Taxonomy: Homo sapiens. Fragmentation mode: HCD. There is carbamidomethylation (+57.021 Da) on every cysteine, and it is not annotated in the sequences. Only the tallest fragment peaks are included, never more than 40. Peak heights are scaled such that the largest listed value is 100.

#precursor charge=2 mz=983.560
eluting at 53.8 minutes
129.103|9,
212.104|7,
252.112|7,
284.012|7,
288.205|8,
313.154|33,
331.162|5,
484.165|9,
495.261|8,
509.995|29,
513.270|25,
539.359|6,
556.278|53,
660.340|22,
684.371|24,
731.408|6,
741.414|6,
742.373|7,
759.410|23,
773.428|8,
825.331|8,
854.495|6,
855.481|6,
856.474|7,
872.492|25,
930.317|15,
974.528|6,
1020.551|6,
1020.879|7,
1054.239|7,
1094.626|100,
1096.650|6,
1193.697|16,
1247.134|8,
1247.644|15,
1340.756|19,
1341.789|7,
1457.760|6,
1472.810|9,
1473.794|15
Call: IPNTSLFVPLTVKPQGPSA 90%
Modifications: none; Monoisotopic mass: 1965.0935 Da; Cleavages seen: 7 of 18; Protein's organism: Homo sapiens; Residues whose order the peaks leave open: I1-S5, P9-V12, P14-Q15, G16-A19
Fragment annotation:
- 331.162: y(4)
- 556.278: y(6)
- 684.371: y(7)
- 1094.626: y(11)
- 1193.697: y(12)
- 1340.756: y(13)
- 513.270: b(5)
- 773.428: b(7)
- 872.492: b(8)
- 313.154: y(4)-H2O
- 495.261: b(5)-H2O
- 212.104: int(PN)
- 539.359: int(PLTVK)
- 660.340: int(PNTSLF)